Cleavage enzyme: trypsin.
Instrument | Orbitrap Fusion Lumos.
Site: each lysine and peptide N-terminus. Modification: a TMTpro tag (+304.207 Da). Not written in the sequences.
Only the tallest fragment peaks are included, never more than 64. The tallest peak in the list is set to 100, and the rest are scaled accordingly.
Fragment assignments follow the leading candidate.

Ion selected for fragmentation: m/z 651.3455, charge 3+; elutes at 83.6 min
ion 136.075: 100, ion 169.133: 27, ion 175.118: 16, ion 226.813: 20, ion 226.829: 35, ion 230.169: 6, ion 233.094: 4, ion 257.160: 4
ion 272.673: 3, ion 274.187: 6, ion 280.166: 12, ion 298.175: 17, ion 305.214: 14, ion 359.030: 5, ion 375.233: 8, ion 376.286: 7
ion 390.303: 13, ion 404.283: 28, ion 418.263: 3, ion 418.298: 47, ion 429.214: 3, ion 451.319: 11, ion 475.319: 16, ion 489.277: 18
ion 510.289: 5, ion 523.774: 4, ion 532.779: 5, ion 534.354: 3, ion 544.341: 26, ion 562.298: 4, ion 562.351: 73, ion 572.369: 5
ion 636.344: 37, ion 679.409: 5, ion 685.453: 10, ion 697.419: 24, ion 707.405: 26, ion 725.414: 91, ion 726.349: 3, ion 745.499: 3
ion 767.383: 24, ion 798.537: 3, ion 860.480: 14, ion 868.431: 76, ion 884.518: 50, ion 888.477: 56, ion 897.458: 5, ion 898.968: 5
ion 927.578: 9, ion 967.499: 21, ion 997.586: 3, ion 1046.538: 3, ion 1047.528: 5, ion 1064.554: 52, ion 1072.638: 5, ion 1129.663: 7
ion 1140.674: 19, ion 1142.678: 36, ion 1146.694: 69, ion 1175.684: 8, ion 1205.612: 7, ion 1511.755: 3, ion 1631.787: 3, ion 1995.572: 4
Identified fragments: {"175.118": "y1 +R", "274.187": "y2 +V", "489.277": "y4 +SQ", "636.344": "y5 +F", "767.383": "y6 +M", "868.431": "y7 +T", "967.499": "y8 +V", "1064.554": "y9 +P", "532.779": "y9^2+", "404.283": "b1 +V", "475.319": "b2 +A", "562.351": "b3 +S", "725.414": "b4 +Y", "888.477": "b5 +Y", "257.160": "y2-NH3", "1046.538": "y9-H2O", "1047.528": "y9-NH3", "523.774": "y9-H2O^2+", "544.341": "b3-H2O", "707.405": "b4-H2O", "376.286": "a1", "534.354": "a3", "697.419": "a4", "860.480": "a5", "233.094": "internal-TM", "280.166": "internal-PVT-H2O", "298.175": "internal-PVT", "429.214": "internal-PVTM", "136.075": "immonium Y", "305.214": "whole tag"}
Match: VASYYPVTMFSQVR
Chance of being right: 99%
Other contenders: nothing close
Modifications: only the fixed ones
Error: -2.6 ppm
Intensity explained: 64%
Precursor neutral mass: 1951.015 Da
Order taken from the database: S11-Q12
Likely co-fragmented peptide: LPGILELSR (2+), giving y3 375.233, b3 572.369, b4 685.453, b5 798.537, y8 884.518, b6 927.578